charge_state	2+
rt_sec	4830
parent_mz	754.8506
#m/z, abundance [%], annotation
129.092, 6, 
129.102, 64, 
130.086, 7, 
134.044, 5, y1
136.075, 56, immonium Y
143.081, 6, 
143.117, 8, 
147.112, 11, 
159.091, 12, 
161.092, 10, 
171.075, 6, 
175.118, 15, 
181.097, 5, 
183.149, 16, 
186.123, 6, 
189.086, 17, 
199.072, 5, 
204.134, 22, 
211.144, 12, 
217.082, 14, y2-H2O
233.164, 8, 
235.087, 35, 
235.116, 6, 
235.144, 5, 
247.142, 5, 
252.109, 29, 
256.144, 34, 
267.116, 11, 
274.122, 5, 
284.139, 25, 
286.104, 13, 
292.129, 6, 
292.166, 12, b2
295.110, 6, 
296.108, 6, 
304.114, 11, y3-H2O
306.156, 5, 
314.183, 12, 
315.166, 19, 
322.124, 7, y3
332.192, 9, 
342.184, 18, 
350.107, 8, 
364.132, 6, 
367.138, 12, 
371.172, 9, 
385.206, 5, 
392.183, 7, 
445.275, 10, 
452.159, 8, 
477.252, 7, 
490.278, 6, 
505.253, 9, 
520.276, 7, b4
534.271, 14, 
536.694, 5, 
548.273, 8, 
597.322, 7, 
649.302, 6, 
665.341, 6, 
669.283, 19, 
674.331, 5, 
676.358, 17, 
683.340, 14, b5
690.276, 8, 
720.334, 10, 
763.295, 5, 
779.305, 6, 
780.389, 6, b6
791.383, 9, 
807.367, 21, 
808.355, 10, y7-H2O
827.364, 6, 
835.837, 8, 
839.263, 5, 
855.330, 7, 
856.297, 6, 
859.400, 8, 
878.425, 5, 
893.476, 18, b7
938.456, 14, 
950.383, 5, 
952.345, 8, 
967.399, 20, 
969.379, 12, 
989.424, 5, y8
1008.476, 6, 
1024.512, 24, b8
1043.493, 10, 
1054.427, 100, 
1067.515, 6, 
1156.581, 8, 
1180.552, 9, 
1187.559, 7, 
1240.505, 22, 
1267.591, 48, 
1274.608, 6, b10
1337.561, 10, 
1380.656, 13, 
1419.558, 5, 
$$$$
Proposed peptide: YKVEYPIMYSTD - 98%
PTMs: none
Elemental formula: C70H101N13O22S
Theoretical neutral mass: 1507.6905 Da
Mass error: -2.5 ppm
Share of listed intensity explained: 16%
Cleavages seen: 9 of 11
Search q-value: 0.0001
Protein's organism: Homo sapiens
Observed mass: 1507.687 Da
Cleavage: one end was not made by the enzyme
Residues the ladder does not order: Y1-K2, V3-E4

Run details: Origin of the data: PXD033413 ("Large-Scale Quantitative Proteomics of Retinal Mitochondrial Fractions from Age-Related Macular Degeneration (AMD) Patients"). Sampled organism(s): Homo sapiens. The sample: material: retinal pigment epithelium, organelle-enriched fraction; clinical group: no AMD (Minnesota Grading System stage 1). Digestion protease: trypsin. Acquired on Orbitrap Fusion Lumos.